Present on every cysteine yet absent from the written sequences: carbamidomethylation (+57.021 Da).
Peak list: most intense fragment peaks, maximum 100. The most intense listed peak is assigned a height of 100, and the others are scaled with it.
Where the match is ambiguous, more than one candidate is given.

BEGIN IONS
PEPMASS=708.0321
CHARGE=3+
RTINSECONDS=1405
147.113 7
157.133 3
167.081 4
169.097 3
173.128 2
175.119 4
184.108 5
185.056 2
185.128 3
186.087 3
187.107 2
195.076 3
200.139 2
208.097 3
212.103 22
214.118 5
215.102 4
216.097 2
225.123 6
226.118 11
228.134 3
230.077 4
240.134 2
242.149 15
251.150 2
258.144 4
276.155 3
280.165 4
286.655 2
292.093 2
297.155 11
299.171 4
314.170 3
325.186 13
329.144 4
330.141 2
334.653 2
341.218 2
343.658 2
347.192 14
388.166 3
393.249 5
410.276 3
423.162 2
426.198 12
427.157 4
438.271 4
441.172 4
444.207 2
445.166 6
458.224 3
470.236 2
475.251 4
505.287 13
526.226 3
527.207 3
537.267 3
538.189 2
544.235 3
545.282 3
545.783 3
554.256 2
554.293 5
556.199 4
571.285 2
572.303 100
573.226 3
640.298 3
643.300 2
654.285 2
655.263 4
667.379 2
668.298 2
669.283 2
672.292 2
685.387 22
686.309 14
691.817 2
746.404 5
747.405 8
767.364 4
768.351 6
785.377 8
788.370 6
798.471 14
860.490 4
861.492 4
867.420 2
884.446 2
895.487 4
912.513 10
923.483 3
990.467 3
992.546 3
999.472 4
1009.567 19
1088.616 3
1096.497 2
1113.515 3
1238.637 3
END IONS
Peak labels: y1 147.113, y2 276.155, y3 347.192, y4 475.251, y5 572.303, y5^2 286.655, y6 685.387, y7 798.471, y8 912.513, y9 1009.567, y9^2 505.287, y11 1238.637, b2 242.149, b3 299.171, b5 470.236, b6 571.285, b7 686.309, b8 785.377, b9 884.446, b10 999.472, b11 1113.515, y2-H2O 258.144, y4-NH3 458.224, y5-H2O 554.293, y6-H2O 667.379, y8-NH3 895.487, y9-NH3 992.546, b2-NH3 225.123, b6-NH3 554.256, b7-H2O 668.298, b7-NH3 669.283, b8-H2O 767.364, b8-NH3 768.351, b9-NH3 867.420, b11-NH3 1096.497, internal-NP-CO 184.108, internal-QG 186.087, internal-DV-CO 187.107, internal-NL-CO 200.139, internal-NP 212.103, internal-DV 215.102, internal-NT 216.097, internal-PQ 226.118, internal-NL 228.134, internal-DN 230.077, internal-PQA 297.155, internal-DVV 314.170, internal-PNL 325.186, internal-VDN 329.144, internal-GGNT 330.141, internal-NLL 341.218, internal-VDNP 426.198, internal-PNLL 438.271, internal-DNPN 441.172
Candidate: IQGGNTDVVDNPNLLPQAEK - 99%
Mods: none
Formula: C90H148N26O33
Calculated monoisotopic mass: 2121.0702 Da
Mass error: +2.0 ppm
Intensity explained: 74%
Bonds covered: 17 of 19
Protein match: Pyrimidine-nucleoside phosphorylase (Cthe_0678, A3DD84)
Protein's organism: Acetivibrio thermocellus
Measured neutral mass: 2121.074 Da

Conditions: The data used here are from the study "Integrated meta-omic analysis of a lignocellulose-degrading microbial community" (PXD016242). Sample details: organism: SEM1b microbial consortium (Ruminiclostridium thermocellum, Coprothermobacter proteolyticus, Methanothermobacter thermautotrophicus and others); material: cells from culture; medium: spruce cellulose medium; time: 13 h. The protease here was trypsin. How were the spectra acquired? On Q Exactive, using HCD.